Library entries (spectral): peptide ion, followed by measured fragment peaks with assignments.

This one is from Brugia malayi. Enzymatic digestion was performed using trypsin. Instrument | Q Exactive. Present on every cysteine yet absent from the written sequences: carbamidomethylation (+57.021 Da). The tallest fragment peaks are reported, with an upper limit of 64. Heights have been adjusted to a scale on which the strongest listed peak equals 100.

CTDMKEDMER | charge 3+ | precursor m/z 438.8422
[100.076,8],[102.055,23] = imm E,[104.053,26] = imm M,[110.071,10],[112.087,8] = imm R-NH3,[115.050,7],[115.086,11],[116.016,18],[116.070,14],[120.080,12]
[129.066,9],[129.102,100],[130.049,7],[130.086,9],[133.042,33] = a1,[136.075,33],[143.045,5],[143.081,9],[147.112,16],[148.060,9]
[153.065,8],[157.133,7],[158.092,19] = y1-NH3,[159.112,10],[171.076,29],[172.042,8],[174.054,7],[175.118,68] = y1,[181.060,6],[183.148,9]
[185.055,8],[189.069,15],[189.086,8] = internal-TD-CO,[195.112,7],[197.128,11],[199.053,7],[199.071,9] = internal-TD-H2O,[201.123,7],[211.143,9],[217.063,11]
[217.081,7] = internal-TD,[219.079,9],[227.065,6],[234.090,9] = a2,[240.133,6],[242.149,11],[262.084,7] = b2,[269.123,8],[287.134,6] = y2-NH3,[288.201,6]
[304.160,11] = y2,[359.101,8] = b3-H2O,[377.111,14] = b3,[404.185,13] = y6++,[428.261,6],[432.837,8] = p-H2O+++,[435.200,26] = y3,[469.705,18] = y7++,[527.221,13] = y8++,[550.227,24] = y4
[577.742,14] = y9++,[661.256,7] = y5-H2O,[679.268,39] = y5,[807.365,19] = y6
Chance of being right: 99%